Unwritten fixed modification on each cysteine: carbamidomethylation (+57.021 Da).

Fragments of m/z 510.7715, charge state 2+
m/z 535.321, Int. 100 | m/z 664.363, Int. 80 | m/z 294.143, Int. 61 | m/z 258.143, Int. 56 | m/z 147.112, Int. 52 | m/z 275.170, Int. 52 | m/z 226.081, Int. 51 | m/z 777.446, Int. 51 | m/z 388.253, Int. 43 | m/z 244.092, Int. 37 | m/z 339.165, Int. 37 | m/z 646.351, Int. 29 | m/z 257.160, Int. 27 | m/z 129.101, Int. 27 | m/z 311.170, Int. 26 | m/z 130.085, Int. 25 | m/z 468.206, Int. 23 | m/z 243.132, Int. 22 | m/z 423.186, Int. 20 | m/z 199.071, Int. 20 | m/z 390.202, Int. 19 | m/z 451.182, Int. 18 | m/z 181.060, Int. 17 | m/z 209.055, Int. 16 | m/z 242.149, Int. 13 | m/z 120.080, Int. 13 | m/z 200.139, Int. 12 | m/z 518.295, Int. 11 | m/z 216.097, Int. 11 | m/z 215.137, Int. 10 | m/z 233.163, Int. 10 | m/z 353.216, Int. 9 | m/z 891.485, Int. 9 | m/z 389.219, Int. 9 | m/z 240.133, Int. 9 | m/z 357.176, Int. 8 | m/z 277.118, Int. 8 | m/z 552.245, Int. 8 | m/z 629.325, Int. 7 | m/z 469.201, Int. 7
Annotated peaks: [(147.112, "y1"), (275.170, "y2"), (388.253, "y3"), (535.321, "y4"), (664.363, "y5"), (777.446, "y6"), (891.485, "y7"), (244.092, "b2"), (357.176, "b3"), (129.101, "y1-H2O"), (130.085, "y1-NH3"), (257.160, "y2-H2O"), (258.143, "y2-NH3"), (518.295, "y4-NH3"), (646.351, "y5-H2O"), (226.081, "b2-H2O"), (339.165, "b3-H2O"), (468.206, "b4-H2O"), (216.097, "a2"), (215.137, "int(LE-CO)"), (242.149, "int(LQ)"), (243.132, "int(LE)"), (277.118, "int(EF)"), (389.219, "int(FLQ)"), (390.202, "int(LEF)"), (120.080, "imm. F")]
Assignment: ENLEFLQK
Est. probability: 99%
PTMs: none
Calculated monoisotopic mass: 1019.5288 Da
Precursor error: -0.3 ppm
Share of listed intensity explained: 77%
Protein match: Armadillo-type protein (CELE_Y38E10A.22, H2KMK6)
Location: 42-49
Protein's organism: Caenorhabditis elegans

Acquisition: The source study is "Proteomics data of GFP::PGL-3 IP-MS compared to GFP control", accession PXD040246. This sample is of Caenorhabditis elegans origin. Recorded for this sample: material: embryos; treatment: heat stress (26 °C); extract: GFP-Trap immunoprecipitation. The peptides come from proteins digested with trypsin. Acquisition: HCD on Orbitrap Exploris 480.